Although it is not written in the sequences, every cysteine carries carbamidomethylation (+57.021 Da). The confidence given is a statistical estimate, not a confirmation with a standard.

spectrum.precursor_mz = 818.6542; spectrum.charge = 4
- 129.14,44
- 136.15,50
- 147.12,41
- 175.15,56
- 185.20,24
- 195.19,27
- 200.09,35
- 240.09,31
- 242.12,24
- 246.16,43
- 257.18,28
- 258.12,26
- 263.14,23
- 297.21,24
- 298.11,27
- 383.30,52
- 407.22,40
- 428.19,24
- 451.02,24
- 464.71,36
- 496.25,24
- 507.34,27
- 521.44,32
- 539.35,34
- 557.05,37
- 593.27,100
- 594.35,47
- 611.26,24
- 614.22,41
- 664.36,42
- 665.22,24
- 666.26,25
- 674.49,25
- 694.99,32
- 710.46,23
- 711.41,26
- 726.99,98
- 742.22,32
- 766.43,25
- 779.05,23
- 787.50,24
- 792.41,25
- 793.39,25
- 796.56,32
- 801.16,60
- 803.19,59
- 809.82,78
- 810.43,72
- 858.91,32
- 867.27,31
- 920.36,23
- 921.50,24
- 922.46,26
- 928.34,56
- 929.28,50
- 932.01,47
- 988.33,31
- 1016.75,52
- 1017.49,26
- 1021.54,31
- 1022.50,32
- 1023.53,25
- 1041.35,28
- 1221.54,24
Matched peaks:
- y1, 175.15
- y2, 246.16
- y3, 383.30
- y4, 496.25
- y5, 593.27
- y5++, 297.21
- y6, 664.36
- y7, 792.41
- y8, 920.36
- y9, 1021.54
- y13++, 710.46
- y15++, 803.19
- y16++, 867.27
- y18++, 988.33
- y19++, 1016.75
- y23+++, 801.16
- b2, 195.19
- b6, 614.22
- b7, 742.22
- b9, 928.34
- b9++, 464.71
- b10, 1041.35
- b10++, 521.44
- y17-H2O++, 922.46
- b20-H2O++, 1017.49
- immonium Y, 136.15
- y5 isotope, 594.35
- y6 isotope, 665.22
Best match: GHAQGYQEGLAQGLEQGQAQAQTQQAPIHAR (secure, 99%)
Mods: none; Elemental formula: C137H215N47O47; Explained intensity: 47%; Bond coverage: 20 of 30; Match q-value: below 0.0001; Precursor neutral mass: 3270.588 Da

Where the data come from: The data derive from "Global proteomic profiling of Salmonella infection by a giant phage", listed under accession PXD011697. The biological source of the sample is Salmonella phage SPN3US. The sample: material: cells; medium: M9CA medium with glucose. Digestion: trypsin. Mass spectrometer: Orbitrap Fusion Lumos. Low-resolution MS/MS; allow 0.5 m/z on fragment masses.